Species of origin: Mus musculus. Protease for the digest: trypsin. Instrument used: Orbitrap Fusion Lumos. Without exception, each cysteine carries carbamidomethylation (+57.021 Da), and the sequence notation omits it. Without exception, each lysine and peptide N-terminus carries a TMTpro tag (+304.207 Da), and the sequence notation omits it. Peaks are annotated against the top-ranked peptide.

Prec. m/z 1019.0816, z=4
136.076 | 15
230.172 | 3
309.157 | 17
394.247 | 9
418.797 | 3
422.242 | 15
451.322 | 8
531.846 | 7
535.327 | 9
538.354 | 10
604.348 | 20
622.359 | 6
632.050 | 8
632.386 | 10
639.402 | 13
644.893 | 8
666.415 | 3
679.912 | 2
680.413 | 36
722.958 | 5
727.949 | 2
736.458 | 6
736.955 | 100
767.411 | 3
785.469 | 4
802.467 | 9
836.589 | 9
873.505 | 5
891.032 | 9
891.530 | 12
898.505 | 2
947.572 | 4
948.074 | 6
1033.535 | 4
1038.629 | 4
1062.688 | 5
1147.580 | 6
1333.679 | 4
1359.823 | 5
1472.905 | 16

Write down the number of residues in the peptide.
29 amino acid residues.

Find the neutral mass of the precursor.
Multiplying (m/z − 1.00728) by 4 gives a neutral mass of 4072.297 Da.

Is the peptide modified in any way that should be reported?
No, none to report.

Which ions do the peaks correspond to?
451.322 [y(1)]; 538.354 [y(2)]; 639.402 [y(3)]; 802.467 [y(4)]; 873.505 [y(5)]; 1033.535 [y(6)]; 1147.580 [y(7)]; 1333.679 [y(9)]; 836.589 [b(2)]; 418.797 [b(2)^2+]; 1062.688 [b(4)]; 531.846 [b(4)^2+]; 644.893 [b(6)^2+]; 1359.823 [b(7)]; 680.413 [b(7)^2+]; 1472.905 [b(8)]; 736.955 [b(8)^2+]; 891.032 [b(11)^2+]; 947.572 [b(12)^2+]; 727.949 [b(8)-H2O^2+]; 1038.629 [b(14)-H2O^2+]; 309.157 [int. PPN]; 422.242 [int. IPPN]; 535.327 [int. PPNIL]; 622.359 [int. PPNILS]; 136.076 [Imm-Y]; 891.530 [b(11)^2+ M+1]; 948.074 [b(12)^2+ M+1]

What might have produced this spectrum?
KVPEPEAIPPNILSYLVTGISVNCAYTSK (confidence 0.99)

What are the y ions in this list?
y1, y2, y3, y4, y5, y6, y7 and y9.

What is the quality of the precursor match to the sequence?
Calc. m/z 1019.0758, error +5.7 ppm.